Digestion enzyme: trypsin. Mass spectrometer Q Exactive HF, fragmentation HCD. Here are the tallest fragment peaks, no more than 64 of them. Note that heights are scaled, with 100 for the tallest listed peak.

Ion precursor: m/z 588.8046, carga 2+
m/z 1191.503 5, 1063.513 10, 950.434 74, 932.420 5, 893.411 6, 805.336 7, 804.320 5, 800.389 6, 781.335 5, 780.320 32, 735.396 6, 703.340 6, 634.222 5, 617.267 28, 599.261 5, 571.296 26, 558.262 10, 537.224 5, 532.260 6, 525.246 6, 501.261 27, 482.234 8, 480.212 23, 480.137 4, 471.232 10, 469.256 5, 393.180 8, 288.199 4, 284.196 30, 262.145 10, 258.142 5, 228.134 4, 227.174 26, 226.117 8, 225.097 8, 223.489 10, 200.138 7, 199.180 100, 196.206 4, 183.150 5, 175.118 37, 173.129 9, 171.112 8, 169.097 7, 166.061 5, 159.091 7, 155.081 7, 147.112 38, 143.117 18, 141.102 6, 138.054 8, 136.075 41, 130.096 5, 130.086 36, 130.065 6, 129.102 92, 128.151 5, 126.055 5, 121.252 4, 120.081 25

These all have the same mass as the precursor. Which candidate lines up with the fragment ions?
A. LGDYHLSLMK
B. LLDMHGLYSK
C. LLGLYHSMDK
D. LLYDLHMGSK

Option: C; peptide: LLGLYHSMDK. b and y ions that find a matching peak: 4 for A, 5 for B, 12 for C and 5 for D.

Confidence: confident
What each peak is: 129.10: y1-H2O; 130.09: y1-NH3; 136.08: Y immonium; 143.12: internal LG-CO; 147.11: y1; 171.11: internal LG; 199.18: a2; 225.10: internal HS; 227.17: b2; 262.15: y2; 284.20: b3; 393.18: y3; 471.23: internal GLYH; 480.21: y4; 532.26: y9(2+); 599.26: y5-H2O; 617.27: y5; 780.32: y6; 893.41: y7; 932.42: y8-H2O; 950.43: y8; 1063.51: y9